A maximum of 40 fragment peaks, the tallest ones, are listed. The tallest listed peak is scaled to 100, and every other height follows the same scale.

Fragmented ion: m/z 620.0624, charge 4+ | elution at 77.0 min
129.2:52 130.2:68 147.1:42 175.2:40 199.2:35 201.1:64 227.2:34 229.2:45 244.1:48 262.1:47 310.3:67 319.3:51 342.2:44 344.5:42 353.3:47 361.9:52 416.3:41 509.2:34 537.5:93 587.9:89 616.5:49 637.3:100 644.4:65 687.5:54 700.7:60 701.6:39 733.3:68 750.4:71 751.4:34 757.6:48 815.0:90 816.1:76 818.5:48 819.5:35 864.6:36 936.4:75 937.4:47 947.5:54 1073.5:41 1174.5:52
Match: QGHWQIVDLLLTHGADVNM(ox)ADK
Confidence in the match: confident, 98%
Mods: oxidation on M19 | Elemental formula: C108H169N31O34S | Calculated monoisotopic mass: 2476.2169 Da | Precursor mass error: +1.5 ppm | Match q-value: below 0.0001 | From protein: Protein TANC2 (Tanc2, A2A690) | Position in protein: 1077-1098 | Order taken from the database: Q1-W4, G14-A20
Marked peaks: y1 147.1, y2 262.1, b5^2 319.3, b4 509.2, y10^2 537.5, y11^2 587.9, b5 637.3, y12^2 644.4, y13^2 700.7, b6 750.4, b6 M+1 751.4, y14^2 757.6, y15^2 815.0, y16^2 864.6, y9 936.4, y9 M+1 937.4, b8-NH3 947.5, y10 1073.5, y11 1174.5

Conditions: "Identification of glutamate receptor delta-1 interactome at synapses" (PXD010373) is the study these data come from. Organism of origin: Mus musculus. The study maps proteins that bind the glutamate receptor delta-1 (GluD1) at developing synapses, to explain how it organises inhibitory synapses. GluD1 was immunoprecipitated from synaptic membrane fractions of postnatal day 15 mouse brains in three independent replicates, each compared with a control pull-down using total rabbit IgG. Conditions of this sample: strain: Swiss; material: brain synaptic membrane fraction; time: postnatal day 15; extract: immunoprecipitation, on-bead tryptic digest. The proteins had been digested by trypsin. The mass spectrometer used was Orbitrap Fusion Lumos, with HCD as the fragmentation method. Expect fragment mass errors of up to 0.5 m/z.